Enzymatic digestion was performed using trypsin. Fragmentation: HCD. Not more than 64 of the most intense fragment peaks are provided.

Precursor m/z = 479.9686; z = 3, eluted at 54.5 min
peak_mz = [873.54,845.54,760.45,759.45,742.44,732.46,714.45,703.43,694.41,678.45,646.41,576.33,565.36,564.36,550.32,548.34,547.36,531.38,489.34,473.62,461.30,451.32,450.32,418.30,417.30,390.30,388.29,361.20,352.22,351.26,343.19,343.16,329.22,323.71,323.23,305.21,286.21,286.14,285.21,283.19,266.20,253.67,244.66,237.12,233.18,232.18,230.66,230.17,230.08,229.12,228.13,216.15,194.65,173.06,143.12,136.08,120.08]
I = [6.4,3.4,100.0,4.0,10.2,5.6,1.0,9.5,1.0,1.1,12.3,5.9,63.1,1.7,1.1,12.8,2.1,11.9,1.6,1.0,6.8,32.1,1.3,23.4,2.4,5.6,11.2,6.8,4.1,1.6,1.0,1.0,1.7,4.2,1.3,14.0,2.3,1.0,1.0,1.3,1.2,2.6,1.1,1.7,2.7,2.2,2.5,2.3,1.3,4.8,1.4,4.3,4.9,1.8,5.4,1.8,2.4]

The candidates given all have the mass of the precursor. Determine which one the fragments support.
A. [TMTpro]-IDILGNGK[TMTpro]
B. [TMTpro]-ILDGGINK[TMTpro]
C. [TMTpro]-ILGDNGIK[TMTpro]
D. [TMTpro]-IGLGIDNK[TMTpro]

Candidate B: [TMTpro]-ILDGGINK[TMTpro]. b and y ions matched in the spectrum: 3 for A, 10 for B, 4 for C and 5 for D.

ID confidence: 0.99
Interpreted peaks: 760.45 (b5) | 565.36 (y2) | 451.32 (y1) | 418.30 (b1) | 305.21 (whole tag) | 548.34 (y2-NH3) | 646.41 (b3) | 531.38 (b2) | 742.44 (b5-H2O) | 703.43 (b4) | 873.54 (b6) | 732.46 (a5) | 390.30 (a1) | 229.12 (LD internal) | 845.54 (a6) | 547.36 (y2-H2O) | 173.06 (DG internal) | 228.13 (IN internal) | 230.08 (DGG internal) | 283.19 (y2^2) | 678.45 (y3) | 286.14 (LDG internal) | 343.16 (LDGG internal)